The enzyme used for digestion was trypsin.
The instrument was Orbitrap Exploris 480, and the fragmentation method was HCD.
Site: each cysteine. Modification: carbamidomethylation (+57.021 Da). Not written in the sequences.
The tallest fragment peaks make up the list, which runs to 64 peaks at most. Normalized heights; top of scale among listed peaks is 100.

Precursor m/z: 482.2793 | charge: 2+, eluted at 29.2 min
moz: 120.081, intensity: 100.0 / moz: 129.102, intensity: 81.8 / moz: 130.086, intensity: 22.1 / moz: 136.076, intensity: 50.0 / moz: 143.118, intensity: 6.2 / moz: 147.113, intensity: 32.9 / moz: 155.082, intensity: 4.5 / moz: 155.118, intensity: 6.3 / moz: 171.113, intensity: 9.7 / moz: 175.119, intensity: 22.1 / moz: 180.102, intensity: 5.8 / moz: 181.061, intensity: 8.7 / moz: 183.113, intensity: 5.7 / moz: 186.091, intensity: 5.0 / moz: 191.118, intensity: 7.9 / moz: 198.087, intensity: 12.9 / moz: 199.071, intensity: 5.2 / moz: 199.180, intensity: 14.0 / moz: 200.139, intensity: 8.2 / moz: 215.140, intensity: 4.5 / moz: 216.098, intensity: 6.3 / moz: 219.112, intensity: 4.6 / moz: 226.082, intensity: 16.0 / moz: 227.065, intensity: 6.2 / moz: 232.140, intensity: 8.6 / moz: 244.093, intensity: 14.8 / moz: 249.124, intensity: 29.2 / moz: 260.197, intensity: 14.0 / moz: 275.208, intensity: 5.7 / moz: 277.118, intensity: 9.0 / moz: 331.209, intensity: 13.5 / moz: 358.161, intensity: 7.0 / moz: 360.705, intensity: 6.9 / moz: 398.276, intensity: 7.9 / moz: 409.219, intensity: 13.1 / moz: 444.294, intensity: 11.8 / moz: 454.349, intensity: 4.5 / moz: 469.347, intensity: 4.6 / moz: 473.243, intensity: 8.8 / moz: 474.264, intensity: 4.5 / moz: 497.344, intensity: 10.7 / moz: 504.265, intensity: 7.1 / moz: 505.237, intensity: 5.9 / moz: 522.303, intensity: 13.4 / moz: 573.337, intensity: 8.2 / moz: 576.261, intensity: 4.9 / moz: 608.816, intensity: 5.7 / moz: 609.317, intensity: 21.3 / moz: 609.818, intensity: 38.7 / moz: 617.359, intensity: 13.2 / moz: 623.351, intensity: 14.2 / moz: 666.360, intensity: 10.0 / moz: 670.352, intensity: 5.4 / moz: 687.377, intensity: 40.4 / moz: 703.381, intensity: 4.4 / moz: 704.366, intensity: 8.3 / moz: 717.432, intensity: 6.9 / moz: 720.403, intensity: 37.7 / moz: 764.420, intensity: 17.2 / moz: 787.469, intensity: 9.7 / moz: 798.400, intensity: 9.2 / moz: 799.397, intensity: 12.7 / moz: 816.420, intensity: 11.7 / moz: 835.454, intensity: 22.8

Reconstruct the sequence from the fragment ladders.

Neutral precursor mass: 962.544 Da, from m/z 482.2793 at charge 2+.

We read the y series from the C-terminus, starting from water plus a proton (19.018):
y1 147.113: +128.095 = K
y2 260.197: +113.084 = L/I
y4 504.265: +244.068 = a gap that may be D + E (this step gives no order)
y5 617.359: +113.094 = L/I
y6 764.420: +147.061 = F
y7 835.454: +71.034 = A
The whole peptide (MH+) lies 128.10 above the last y ion, matching K

b ladder (N-terminus first), start = proton (1.007):
b2 200.139: +199.132 = a gap that may be A + K (this step gives no order)
b? 704.366: +504.227 = unidentified residues
The last b ion falls 241.17 short of MH+ minus water, which corresponds to a gap that may be K + L/I (this step gives no order)

Result: KAFL[244.068 Da]LK, incomplete where a mass is shown. L = Leu or Ile.

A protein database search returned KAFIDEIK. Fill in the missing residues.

244.068: DE, 244.070 by calculation
Whole peptide: calculated 962.544 Da, measured 962.544.

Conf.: 99%
Assigned peaks: 147.11 (y1 +K) | 260.20 (y2 +I) | 504.27 (y4 +DE) | 617.36 (y5 +I) | 764.42 (y6 +F) | 835.45 (y7 +A) | 200.14 (b2 +KA) | 704.37 (b6) | 409.22 (b7^2 +I) | 129.10 (y1-H2O) | 130.09 (y1-NH3) | 183.11 (b2-NH3) | 358.16 (int IDE) | 120.08 (Imm-F)